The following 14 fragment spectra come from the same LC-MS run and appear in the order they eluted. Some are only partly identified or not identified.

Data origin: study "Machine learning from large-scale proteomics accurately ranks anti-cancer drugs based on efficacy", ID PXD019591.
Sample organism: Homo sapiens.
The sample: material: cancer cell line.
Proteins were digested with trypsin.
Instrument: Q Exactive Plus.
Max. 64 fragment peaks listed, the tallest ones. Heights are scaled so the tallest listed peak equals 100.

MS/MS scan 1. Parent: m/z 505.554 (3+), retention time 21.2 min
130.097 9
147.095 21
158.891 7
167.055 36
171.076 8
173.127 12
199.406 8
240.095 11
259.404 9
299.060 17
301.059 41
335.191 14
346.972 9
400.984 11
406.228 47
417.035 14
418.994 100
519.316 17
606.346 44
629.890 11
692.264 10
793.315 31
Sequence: S(ph)SQHGGSSTSLASTK
Confidence: speculative, 25%
Competing matches: SSQHGGS(ph)STSLASTK [speculative, 25%]; SS(ph)QHGGSSTSLASTK [speculative, 20%]; SSQHGGSS(ph)TSLASTK [speculative, 15%]
Too few site-determining ions to place the modification firmly.
Measured neutral mass: 1513.640 Da
Assignments under the best match: 335.19: y3 | 406.23: y4 | 519.32: y5 | 606.35: y6

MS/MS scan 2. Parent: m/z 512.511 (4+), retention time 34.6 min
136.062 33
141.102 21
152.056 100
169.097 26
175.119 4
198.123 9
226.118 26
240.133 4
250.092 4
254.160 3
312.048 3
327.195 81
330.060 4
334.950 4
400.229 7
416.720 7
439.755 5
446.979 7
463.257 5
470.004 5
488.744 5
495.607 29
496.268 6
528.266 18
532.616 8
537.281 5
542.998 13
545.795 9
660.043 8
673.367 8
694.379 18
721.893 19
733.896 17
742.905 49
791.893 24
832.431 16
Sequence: APAPQPPSLPDRS(ph)PRPQR
Confidence: firm, 99%
Modifications: phosphorylation on S13
Measured neutral mass: 2046.015 Da
Assignments: 141.10: a2 | 169.10: b2 | 175.12: y1 | 198.12: internal PQ-CO | 226.12: internal PQ | 240.13: b3 | 254.16: internal PR | 327.20: y5(2+) | 400.23: y3 | 439.76: y7-H3PO4(2+) | 488.74: y7(2+) | 528.27: y13(3+) | 545.80: y9-H3PO4(2+) | 694.38: y12-H3PO4(2+) | 742.91: y13-H3PO4(2+) | 791.89: y13(2+)

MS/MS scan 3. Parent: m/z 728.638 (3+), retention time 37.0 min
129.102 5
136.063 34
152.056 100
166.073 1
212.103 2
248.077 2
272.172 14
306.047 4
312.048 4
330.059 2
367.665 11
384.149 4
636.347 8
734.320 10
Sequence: KS(ph)SEGGVGVGPGGGDEPPTS(ph)PR
Confidence: speculative, 30%
Competing matches: KSS(ph)EGGVGVGPGGGDEPPTS(ph)PR [speculative, 25%]; none of these [tentative, 45%]
Too few site-determining ions to place the modification firmly.
Measured neutral mass: 2182.892 Da
Assignments under the best match: 212.10: internal GPG | 248.08: b4-NH3(2+) | 272.17: y2 | 367.67: y6(2+) | 384.15: internal PGGGD | 636.35: y6-H3PO4 | 734.32: y6

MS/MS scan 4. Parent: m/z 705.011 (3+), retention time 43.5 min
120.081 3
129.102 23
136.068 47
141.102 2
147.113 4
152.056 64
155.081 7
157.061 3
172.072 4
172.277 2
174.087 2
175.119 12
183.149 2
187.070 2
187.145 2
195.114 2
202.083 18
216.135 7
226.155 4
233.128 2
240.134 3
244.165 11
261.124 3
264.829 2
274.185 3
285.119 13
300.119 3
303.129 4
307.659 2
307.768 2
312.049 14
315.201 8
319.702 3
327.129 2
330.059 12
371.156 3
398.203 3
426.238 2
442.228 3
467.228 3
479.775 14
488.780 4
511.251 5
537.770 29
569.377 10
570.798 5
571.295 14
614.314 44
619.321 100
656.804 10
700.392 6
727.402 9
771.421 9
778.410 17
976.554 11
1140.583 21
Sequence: SNTISKPYIS(ph)NTLPSDAPK
Confidence: tentative, 55%
Competing matches: SNTISKPY(ph)ISNTLPSDAPK [speculative, 15%]; SNTISKPYISNT(ph)LPSDAPK [speculative, 10%]; SNTIS(ph)KPYISNTLPSDAPK [speculative, 5%]
Too few site-determining ions to place the modification firmly.
Measured neutral mass: 2112.011 Da
Assignments under the best match: 129.10: y1-H2O | 147.11: y1 | 174.09: a2 | 202.08: b2 | 226.16: y2-H2O | 244.17: y2 | 285.12: b3-H2O | 303.13: b3 | 307.66: y6(2+) | 315.20: y3 | 398.20: b4-H2O | 614.31: y6 | 727.40: y7

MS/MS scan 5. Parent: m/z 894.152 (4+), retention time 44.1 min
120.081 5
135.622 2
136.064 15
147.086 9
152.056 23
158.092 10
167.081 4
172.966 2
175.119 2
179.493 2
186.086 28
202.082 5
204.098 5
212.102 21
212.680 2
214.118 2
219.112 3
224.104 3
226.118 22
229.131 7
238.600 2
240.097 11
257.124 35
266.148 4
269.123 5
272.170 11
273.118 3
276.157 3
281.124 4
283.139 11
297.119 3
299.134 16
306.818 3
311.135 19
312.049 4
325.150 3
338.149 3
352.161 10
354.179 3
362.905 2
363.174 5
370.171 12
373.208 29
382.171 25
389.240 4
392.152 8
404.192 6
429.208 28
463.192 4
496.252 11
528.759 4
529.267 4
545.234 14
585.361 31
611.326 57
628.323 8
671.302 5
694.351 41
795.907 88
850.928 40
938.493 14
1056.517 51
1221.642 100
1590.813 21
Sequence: NAAFGQSGGAGSDSNS(ph)PGNVQPNSAPSVESHPVLEK
Confidence: tentative, 60%
Competing matches: NAAFGQS(ph)GGAGSDSNSPGNVQPNSAPSVESHPVLEK [speculative, 10%]; NAAFGQSGGAGSDS(ph)NSPGNVQPNSAPSVESHPVLEK [speculative, 10%]; NAAFGQSGGAGS(ph)DSNSPGNVQPNSAPSVESHPVLEK [speculative, 10%]
Too few site-determining ions to place the modification firmly.
Measured neutral mass: 3572.579 Da
Assignments under the best match: 120.08: imm. F | 158.09: a2 | 186.09: b2 | 202.08: internal SN | 212.10: internal PN | 214.12: internal NV | 219.11: internal AF | 226.12: internal QP | 229.13: a3 | 240.10: b3-NH3 | 257.12: b3 | 269.12: internal PGN | 273.12: internal GQS | 276.16: y2 | 281.12: internal PNS-H2O | 299.13: internal PNS | 370.17: internal PNSA | 389.24: y3 | 404.19: b4 | 496.25: internal PGNVQ | 585.36: y5 | 611.33: y11(2+) | 795.91: y15(2+) | 850.93: y16-H2O(2+) | 938.49: y8 | 1221.64: y11 | 1590.81: y15

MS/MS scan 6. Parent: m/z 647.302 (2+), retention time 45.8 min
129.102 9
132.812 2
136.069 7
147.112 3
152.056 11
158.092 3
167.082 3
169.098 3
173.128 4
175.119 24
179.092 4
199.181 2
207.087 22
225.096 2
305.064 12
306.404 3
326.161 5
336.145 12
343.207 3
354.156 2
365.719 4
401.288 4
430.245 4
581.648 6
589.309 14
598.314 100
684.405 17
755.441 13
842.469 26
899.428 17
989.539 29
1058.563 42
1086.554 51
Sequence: HS(ph)FSAGPELLR
Confidence: firm, 99%
Modifications: phosphorylation on S2
Measured neutral mass: 1292.589 Da
Assignments: 158.09: y1-NH3 | 175.12: y1 | 207.09: b2-H3PO4 | 305.06: b2 | 354.16: b3-H3PO4 | 401.29: y3 | 598.31: precursor-H3PO4(2+) | 684.41: y6 | 755.44: y7 | 842.47: y8 | 989.54: y9 | 1058.56: y10-H3PO4

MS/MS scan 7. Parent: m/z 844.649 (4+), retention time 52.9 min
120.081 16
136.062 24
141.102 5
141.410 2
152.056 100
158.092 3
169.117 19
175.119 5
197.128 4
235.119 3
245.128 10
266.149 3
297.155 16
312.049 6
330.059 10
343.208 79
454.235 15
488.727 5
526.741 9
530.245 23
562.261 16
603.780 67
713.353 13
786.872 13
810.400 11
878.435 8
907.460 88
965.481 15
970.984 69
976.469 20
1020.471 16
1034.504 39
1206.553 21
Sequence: FPVPHNGSSEATLPAQMSTLHVS(ph)PPPSADPAR
Confidence: good, 85%
Competing matches: none of these [speculative, 15%]
Modifications: phosphorylation on S23
Measured neutral mass: 3374.567 Da
Assignments: 120.08: imm. F | 158.09: y1-NH3 | 175.12: y1 | 197.13: internal PV | 235.12: internal PH | 245.13: b2 | 297.16: internal PAQ | 343.21: y3 | 454.24: y9(2+) | 526.74: b10(2+) | 562.26: b11(2+) | 603.78: b12-H2O(2+) | 713.35: y7 | 810.40: y8 | 907.46: y9 | 970.98: y19-H3PO4(2+) | 976.47: y10-H3PO4 | 1206.55: b12-H2O

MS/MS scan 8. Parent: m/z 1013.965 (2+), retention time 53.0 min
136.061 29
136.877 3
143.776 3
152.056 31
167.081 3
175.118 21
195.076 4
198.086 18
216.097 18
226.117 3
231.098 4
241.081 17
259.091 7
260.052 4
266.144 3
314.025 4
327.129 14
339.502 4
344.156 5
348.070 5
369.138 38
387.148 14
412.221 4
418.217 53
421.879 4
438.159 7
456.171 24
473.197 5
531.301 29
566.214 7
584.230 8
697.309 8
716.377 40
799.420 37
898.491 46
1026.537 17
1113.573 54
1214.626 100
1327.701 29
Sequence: EEQSQITSQVT(ph)GQIGWR
Confidence: firm, 99%
Modifications: phosphorylation on T11
Measured neutral mass: 2025.915 Da
Assignments: 175.12: y1 | 198.09: internal QS-H2O | 216.10: internal QS | 231.10: a2 | 241.08: b2-H2O | 259.09: b2 | 344.16: internal QSQ | 369.14: b3-H2O | 387.15: b3 | 418.22: y3 | 456.17: b4-H2O | 473.20: internal EQSQ | 531.30: y4 | 584.23: b5-H2O | 697.31: b6-H2O | 716.38: y6 | 799.42: y7-H3PO4 | 898.49: y8-H3PO4 | 1026.54: y9-H3PO4 | 1113.57: y10-H3PO4 | 1214.63: y11-H3PO4 | 1327.70: y12-H3PO4

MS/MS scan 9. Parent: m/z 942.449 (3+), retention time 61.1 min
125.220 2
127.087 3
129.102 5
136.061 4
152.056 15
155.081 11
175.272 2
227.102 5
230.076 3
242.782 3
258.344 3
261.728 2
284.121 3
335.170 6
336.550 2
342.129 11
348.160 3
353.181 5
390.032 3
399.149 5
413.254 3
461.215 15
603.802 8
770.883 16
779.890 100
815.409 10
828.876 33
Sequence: GPEDSWLLLSAPGPTPASPRPAS(ph)PC(cam)GK
Confidence: tentative, 55%
Competing matches: GPEDSWLLLSAPGPTPAS(ph)PRPASPC(cam)GK [speculative, 35%]; none of these [speculative, 10%]
Too few site-determining ions to place the modification firmly.
Measured neutral mass: 2824.325 Da
Assignments under the best match: 127.09: a2 | 129.10: y1-H2O | 155.08: b2 | 227.10: internal PE | 284.12: b3 | 342.13: internal PED | 353.18: internal PGPT | 399.15: b4 | 413.25: internal WLL | 461.22: y4 | 603.80: y12-H3PO4(2+) | 779.89: y16-H3PO4(2+) | 815.41: y17-H3PO4(2+) | 828.88: y16(2+)

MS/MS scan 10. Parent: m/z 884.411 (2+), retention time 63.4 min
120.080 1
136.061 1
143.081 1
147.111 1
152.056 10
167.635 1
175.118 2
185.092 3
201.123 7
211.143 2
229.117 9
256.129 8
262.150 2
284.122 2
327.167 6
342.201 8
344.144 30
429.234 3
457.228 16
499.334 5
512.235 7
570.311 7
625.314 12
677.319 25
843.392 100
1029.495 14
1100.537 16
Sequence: DLDLLASVPS(ph)PSSSGSR
Confidence: good, 95%
Modifications: phosphorylation on S10
Measured neutral mass: 1766.807 Da
Assignments: 175.12: y1 | 185.09: internal PS | 201.12: a2 | 229.12: b2 | 262.15: y2 | 342.20: internal LDL | 344.14: b3 | 429.23: a4 | 457.23: b4 | 570.31: b5 | 677.32: y7 | 843.39: y9-H3PO4 | 1029.50: y11-H3PO4 | 1100.54: y12-H3PO4

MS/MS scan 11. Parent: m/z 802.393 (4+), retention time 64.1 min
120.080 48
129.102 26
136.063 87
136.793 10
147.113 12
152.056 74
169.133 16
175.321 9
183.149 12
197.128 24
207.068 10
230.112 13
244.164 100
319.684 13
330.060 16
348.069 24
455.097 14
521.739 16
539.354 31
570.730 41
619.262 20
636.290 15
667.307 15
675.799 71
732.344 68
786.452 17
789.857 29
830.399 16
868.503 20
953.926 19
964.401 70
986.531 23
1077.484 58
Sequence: RNGAAGPHS(ph)PDPLLDEQAFGDLTDLPVVPK
Confidence: good, 90%
Modifications: phosphorylation on S9
Measured neutral mass: 3205.543 Da
Assignments: 120.08: imm. F | 129.10: y1-H2O | 147.11: y1 | 169.13: internal PV-CO | 197.13: internal PV | 244.16: y2 | 521.74: b11-H3PO4(2+) | 539.35: y5 | 570.73: b11(2+) | 619.26: b12(2+) | 636.29: b18(3+) | 675.80: b13(2+) | 732.34: b14(2+) | 789.86: b15(2+) | 830.40: b9-H3PO4 | 868.50: y8 | 953.93: b18(2+)

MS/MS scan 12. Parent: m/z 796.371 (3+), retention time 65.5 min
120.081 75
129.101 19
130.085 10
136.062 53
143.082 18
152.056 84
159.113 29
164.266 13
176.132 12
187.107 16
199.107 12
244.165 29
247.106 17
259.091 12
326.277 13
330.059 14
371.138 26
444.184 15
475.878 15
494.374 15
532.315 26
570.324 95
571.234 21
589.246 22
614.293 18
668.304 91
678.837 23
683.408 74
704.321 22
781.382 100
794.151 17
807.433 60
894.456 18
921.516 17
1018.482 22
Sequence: AATSEEPTGFSVDSNLLGSLS(ph)PK
Confidence: fair, 75%
Competing matches: AATSEEPTGFSVDSNLLGS(ph)LSPK [speculative, 15%]
Too few site-determining ions to place the modification firmly.
Measured neutral mass: 2386.091 Da
Assignments under the best match: 120.08: imm. F | 129.10: y1-H2O | 130.09: y1-NH3 | 143.08: b2 | 159.11: internal SV-CO | 187.11: internal SV | 199.11: internal PT | 244.17: y2 | 259.09: internal EE | 570.32: y6-H3PO4 | 571.23: b6-H2O | 589.25: b6 | 668.30: y6 | 683.41: y7-H3PO4 | 781.38: y7 | 894.46: y8

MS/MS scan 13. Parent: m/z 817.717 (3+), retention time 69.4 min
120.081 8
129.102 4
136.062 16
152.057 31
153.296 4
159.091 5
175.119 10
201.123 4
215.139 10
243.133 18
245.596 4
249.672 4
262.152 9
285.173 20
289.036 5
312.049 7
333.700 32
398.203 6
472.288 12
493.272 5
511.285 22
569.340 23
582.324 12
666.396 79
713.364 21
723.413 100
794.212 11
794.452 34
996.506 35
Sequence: ASGS(ph)LLAMWNGSSLSDAGPPPISR
Confidence: tentative, 50%
Competing matches: AS(ph)GSLLAMWNGSSLSDAGPPPISR [tentative, 45%]
Too few site-determining ions to place the modification firmly.
Measured neutral mass: 2450.129 Da
Assignments under the best match: 159.09: imm. W | 175.12: y1 | 201.12: internal SL | 262.15: y2 | 285.17: y5(2+) | 333.70: y6(2+) | 398.20: b5-H3PO4 | 472.29: y4 | 511.29: b6-H3PO4 | 569.34: y5 | 582.32: b7-H3PO4 | 666.40: y6 | 713.36: b8-H3PO4 | 723.41: y7 | 794.45: y8 | 996.51: y10

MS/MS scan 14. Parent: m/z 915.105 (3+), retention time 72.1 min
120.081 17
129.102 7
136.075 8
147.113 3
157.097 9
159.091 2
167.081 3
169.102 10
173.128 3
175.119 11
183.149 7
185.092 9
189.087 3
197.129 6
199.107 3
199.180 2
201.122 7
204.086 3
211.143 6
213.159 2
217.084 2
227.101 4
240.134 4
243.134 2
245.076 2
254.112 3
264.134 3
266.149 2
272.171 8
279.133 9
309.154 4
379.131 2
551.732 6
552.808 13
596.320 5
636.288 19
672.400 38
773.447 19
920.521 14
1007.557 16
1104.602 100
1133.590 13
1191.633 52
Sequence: GNSSS(ph)PAPAASITSMLSPSFTPTSVIR
Confidence: tentative, 45%
Competing matches: GNSS(ph)SPAPAASITSMLSPSFTPTSVIR [speculative, 10%]; GNSSSPAPAASITS(ph)MLSPSFTPTSVIR [speculative, 10%]; GNS(ph)SSPAPAASITSMLSPSFTPTSVIR [speculative, 10%]; none of these [speculative, 25%]
Too few site-determining ions to place the modification firmly.
Measured neutral mass: 2742.293 Da
Assignments under the best match: 120.08: imm. F | 157.10: internal SP-CO | 167.08: internal SP-H2O | 173.13: internal SI-CO | 175.12: y1 | 185.09: internal SP | 189.09: internal TS | 199.11: internal TP | 201.12: internal SI | 213.16: internal VI | 240.13: internal APA | 266.15: internal PAP | 552.81: y10(2+) | 596.32: y11(2+) | 672.40: y6 | 773.45: y7 | 920.52: y8 | 1007.56: y9 | 1104.60: y10 | 1191.63: y11